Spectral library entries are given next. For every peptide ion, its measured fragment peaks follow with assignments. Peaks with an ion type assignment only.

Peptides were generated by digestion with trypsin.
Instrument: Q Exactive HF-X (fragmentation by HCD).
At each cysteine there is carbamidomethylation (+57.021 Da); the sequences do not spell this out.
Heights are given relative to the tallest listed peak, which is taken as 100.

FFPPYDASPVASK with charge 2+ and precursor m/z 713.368
120.08 <10%> <imm(F)>
129.10 <2%> <y1-H2O>
130.09 <1%> <y1-NH3>
136.08 <1%> <imm(Y)>
147.11 <3%> <y1>
157.10 <1%> <int(SP-CO)>
185.09 <2%> <int(SP)>
216.14 <1%> <y2-H2O>
233.13 <1%> <int(PY-CO)>
234.15 <6%> <y2>
261.13 <1%> <int(PY)>
267.15 <11%> <a2>
295.15 <5%> <b2>
305.19 <4%> <y3>
342.19 <1%> <int(FPP)>
473.21 <3%> <int(PPYD)>
501.31 <2%> <y5>
517.77 <12%> <y10^2>
544.25 <1%> <int(PPYDA)>
557.29 <2%> <y11-H2O^2>
566.30 <100%> <y11^2>
588.34 <1%> <y6>
631.28 <2%> <int(PPYDAS)>
659.38 <2%> <y7>
767.34 <6%> <b6>
774.41 <3%> <y8>
937.47 <3%> <y9>
1034.53 <10%> <y10>
1131.58 <8%> <y11>
Assignment confidence: 99%

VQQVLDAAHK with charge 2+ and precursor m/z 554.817
101.07 <18%> <imm(Q)>
110.07 <12%> <imm(H)>
129.10 <48%> <y1-H2O>
130.09 <13%> <y1-NH3>
147.11 <30%> <y1>
200.14 <14%> <a2>
211.11 <39%> <b2-NH3>
228.14 <100%> <b2>
284.17 <23%> <y2>
339.17 <13%> <b3-NH3>
355.21 <10%> <y3>
356.20 <35%> <b3>
426.25 <23%> <y4>
432.74 <15%> <y8-NH3^2>
496.28 <30%> <y9-H2O^2>
496.77 <36%> <y9-NH3^2>
541.28 <29%> <y5>
654.37 <51%> <y6>
665.37 <15%> <b6-H2O>
753.44 <47%> <y7>
863.49 <19%> <y8-H2O>
864.47 <49%> <y8-NH3>
881.50 <73%> <y8>
992.53 <10%> <y9-NH3>
Assignment confidence: 99%

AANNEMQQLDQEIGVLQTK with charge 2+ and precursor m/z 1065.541
129.10 <6%> <y1-H2O>
143.08 <5%> <b2>
147.11 <8%> <y1>
229.10 <14%> <int(NN)>
230.15 <5%> <y2-H2O>
242.15 <8%> <int(QL)>
244.10 <10%> <int(NE)>
248.16 <41%> <y2>
257.13 <11%> <b3>
354.14 <6%> <b4-NH3>
358.14 <15%> <int(NNE)>
358.21 <18%> <y3-H2O>
359.20 <18%> <y3-NH3>
371.18 <12%> <b4>
376.22 <36%> <y3>
429.18 <6%> <int(ANNE)>
472.22 <5%> <a5>
482.20 <5%> <b5-H2O>
483.19 <23%> <b5-NH3>
489.31 <100%> <y4>
500.22 <44%> <b5>
588.38 <13%> <y5>
614.23 <18%> <b6-NH3>
631.26 <18%> <b6>
645.40 <98%> <y6>
742.29 <15%> <b7-NH3>
758.49 <35%> <y7>
759.32 <13%> <b7>
870.35 <14%> <b8-NH3>
887.37 <11%> <b8>
887.53 <17%> <y8>
983.44 <10%> <b9-NH3>
998.57 <11%> <y9-NH3>
1000.46 <13%> <b9>
1015.59 <21%> <y9>
1057.03 <6%> <prec-NH3^2>
1115.50 <6%> <b10>
1130.62 <56%> <y10>
1243.71 <44%> <y11>
1353.76 <6%> <y12-H2O>
1371.77 <32%> <y12>
1482.80 <17%> <y13-NH3>
1499.83 <21%> <y13>
1630.87 <21%> <y14>
Assignment confidence: 99%